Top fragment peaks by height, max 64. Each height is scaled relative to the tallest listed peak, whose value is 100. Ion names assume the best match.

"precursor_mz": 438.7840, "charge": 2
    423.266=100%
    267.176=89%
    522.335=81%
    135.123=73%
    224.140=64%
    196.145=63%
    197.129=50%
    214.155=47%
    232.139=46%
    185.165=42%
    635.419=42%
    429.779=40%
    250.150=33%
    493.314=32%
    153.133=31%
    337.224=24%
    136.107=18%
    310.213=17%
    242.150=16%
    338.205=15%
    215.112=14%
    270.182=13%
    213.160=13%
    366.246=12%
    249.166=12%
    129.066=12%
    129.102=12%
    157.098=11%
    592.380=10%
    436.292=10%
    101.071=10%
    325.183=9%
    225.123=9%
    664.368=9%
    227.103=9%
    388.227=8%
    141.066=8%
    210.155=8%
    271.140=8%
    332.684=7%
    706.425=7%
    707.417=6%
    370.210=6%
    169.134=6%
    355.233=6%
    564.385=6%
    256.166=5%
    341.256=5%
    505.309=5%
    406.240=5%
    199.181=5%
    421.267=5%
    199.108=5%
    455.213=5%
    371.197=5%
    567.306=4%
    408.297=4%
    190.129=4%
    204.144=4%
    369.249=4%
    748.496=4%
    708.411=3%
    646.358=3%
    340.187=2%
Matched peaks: {"153.133": "y1 +K(+6)", "267.176": "y2 +N", "366.246": "y3 +V", "423.266": "y4 +G", "522.335": "y5 +V", "635.419": "y6 +I", "748.496": "y7 +L", "242.150": "b2 +QL", "355.233": "b3 +I", "135.123": "y1-H2O", "136.107": "y1-NH3", "249.166": "y2-H2O", "250.150": "y2-NH3", "406.240": "y4-NH3", "505.309": "y5-NH3", "224.140": "b2-H2O", "225.123": "b2-NH3", "337.224": "b3-H2O", "338.205": "b3-NH3", "436.292": "b4-H2O", "493.314": "b5-H2O", "592.380": "b6-H2O", "706.425": "b7-H2O", "101.071": "a1", "214.155": "a2", "429.779": "precursor-H2O(2+)", "129.102": "internal VG-CO", "157.098": "internal VG", "185.165": "internal IV-CO", "213.160": "internal IV", "256.166": "internal VGV", "270.182": "internal IVG", "271.140": "internal GVN", "369.249": "internal IVGV", "370.210": "internal VGVN"}
Putative peptide: QLIVGVNK(+6) [0.99]
PTMs: a heavy SILAC label on K8
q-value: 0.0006
Order taken from the database: none

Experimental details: This sample is of Mus musculus origin. Proteins were proteolysed with trypsin. These are HCD spectra acquired on LTQ Orbitrap Velos.